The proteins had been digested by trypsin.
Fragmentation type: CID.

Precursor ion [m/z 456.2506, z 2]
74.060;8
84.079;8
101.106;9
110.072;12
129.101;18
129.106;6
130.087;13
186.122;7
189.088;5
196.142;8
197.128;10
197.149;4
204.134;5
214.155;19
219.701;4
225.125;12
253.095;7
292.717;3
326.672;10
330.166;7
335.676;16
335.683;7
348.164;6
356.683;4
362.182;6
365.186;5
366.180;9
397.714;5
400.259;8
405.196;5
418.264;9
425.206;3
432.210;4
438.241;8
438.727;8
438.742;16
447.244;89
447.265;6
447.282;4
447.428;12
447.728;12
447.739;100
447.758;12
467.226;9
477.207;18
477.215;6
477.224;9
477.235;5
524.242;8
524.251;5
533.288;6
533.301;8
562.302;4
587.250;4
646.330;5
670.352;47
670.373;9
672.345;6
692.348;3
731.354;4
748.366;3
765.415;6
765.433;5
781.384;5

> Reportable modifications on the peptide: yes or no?
The answer is no.

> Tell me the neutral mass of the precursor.
910.487 Da, calculated as (m/z − 1.00728) × 2.

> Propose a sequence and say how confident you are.
QIHDITGK
Reliability: probable, 95%

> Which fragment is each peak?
{"y2": 204.134, "y4": 418.264, "y5": 533.288, "y6": 670.352, "y6++": 335.676, "y1-H2O": 129.101, "y1-NH3": 130.087, "y2-H2O": 186.122, "y4-H2O": 400.259, "y6-H2O++": 326.672, "y7-H2O": 765.433, "b2-NH3": 225.125, "b3-NH3": 362.182, "b4-NH3": 477.207, "b7-NH3": 748.366, "a2": 214.155, "precursor-H2O++": 447.244, "precursor-NH3++": 447.739, "int(DIT)": 330.166, "int(HDIT)": 467.226, "imm T": 74.060, "imm K": 101.106, "imm H": 110.072}

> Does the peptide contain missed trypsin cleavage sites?
Count: 0.

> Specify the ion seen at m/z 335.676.
m/z 335.676, ion y6++, the last 6 residues (HDITGK), charge 2+.

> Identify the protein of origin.
Fibrinogen gamma chain (FGG, P02679), residues 170 to 177.

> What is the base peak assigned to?
Identity of m/z 447.739: precursor-NH3++ - the whole peptide after loss of ammonia.